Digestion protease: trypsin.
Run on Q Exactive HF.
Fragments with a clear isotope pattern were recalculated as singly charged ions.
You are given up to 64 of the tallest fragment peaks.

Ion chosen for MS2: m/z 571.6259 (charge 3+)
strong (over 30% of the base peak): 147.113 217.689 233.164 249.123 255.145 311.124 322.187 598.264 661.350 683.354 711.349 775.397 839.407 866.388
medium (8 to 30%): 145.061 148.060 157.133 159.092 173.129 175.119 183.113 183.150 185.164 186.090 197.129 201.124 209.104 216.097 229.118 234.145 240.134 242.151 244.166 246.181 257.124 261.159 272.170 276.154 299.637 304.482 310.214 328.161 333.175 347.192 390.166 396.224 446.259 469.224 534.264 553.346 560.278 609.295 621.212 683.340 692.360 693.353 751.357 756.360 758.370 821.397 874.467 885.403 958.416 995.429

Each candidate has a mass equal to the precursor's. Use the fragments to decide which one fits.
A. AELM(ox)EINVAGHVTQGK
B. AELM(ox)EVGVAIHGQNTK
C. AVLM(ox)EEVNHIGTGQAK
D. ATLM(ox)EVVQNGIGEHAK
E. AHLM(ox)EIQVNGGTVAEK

Candidate E. Matched b and y ions: 1 for A, 1 for B, 2 for C, 1 for D and 14 for E.

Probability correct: 99%
Peaks accounted for: y1 (147.113); y2 (276.154); y3 (347.192); y4 (446.259); y7 (661.350); y8 (775.397); y9 (874.467); b2 (209.104); b3 (322.187); b4 (469.224); b5 (598.264); b5(2+) (299.637); b6 (711.349); b7 (839.407); y8-17 (758.370); b5-64 (534.264); b7-18 (821.397); a6 (683.354); internal-GGT (216.097); internal-VNGG (328.161); internal-LM(ox)E (390.166)